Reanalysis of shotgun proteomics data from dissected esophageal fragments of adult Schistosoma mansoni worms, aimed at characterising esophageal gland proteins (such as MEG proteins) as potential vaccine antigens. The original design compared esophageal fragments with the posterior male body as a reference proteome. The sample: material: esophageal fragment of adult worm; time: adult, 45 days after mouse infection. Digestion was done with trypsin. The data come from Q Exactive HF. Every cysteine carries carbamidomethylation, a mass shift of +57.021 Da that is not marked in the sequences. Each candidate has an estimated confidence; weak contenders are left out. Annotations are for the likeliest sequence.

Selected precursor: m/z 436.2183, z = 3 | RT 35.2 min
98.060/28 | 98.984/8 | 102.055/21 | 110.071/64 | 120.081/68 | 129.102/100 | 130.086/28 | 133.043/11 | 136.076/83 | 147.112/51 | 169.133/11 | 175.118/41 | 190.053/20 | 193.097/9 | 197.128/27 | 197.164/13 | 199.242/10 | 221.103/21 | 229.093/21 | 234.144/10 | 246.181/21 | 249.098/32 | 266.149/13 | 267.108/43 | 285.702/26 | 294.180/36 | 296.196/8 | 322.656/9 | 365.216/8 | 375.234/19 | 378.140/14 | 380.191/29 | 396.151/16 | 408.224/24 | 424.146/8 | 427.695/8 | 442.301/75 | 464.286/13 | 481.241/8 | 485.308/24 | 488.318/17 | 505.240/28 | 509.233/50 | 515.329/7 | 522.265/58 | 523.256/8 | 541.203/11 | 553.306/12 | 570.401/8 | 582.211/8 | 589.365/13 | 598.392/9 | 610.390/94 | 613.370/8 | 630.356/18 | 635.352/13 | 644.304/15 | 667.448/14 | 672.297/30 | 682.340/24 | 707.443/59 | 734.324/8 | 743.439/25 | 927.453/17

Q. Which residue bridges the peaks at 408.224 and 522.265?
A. That is a gap of 114.041, so it matches asparagine (N) (residue mass 114.043).

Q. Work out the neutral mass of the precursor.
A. From (m/z − 1.00728) × 3 we get 1305.633 Da.

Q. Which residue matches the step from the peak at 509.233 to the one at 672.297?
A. The interval measures 163.064 and matches tyrosine (Y), residue mass 163.063.

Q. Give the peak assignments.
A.
102.055: E immonium
110.071: H immonium
120.081: F immonium
129.102: y1-H2O
130.086: y1-NH3
136.076: Y immonium
147.112: y1
294.180: y2
378.140: int. EHE-H2O
380.191: b3
396.151: int. EHE
408.224: y3
481.241: a4
505.240: y4-NH3
509.233: b4
522.265: y4
635.352: y5
644.304: a5
672.297: b5
927.453: y7

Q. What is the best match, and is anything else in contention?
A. {"LEHEYINNFK": "almost certain"}
Likely also present: KKDILPPAPVVK, 3+, precursor 435.61. Ions: y2 246.181, y4 442.301, b4 485.308, b5 598.392, y6 610.390, y7 707.443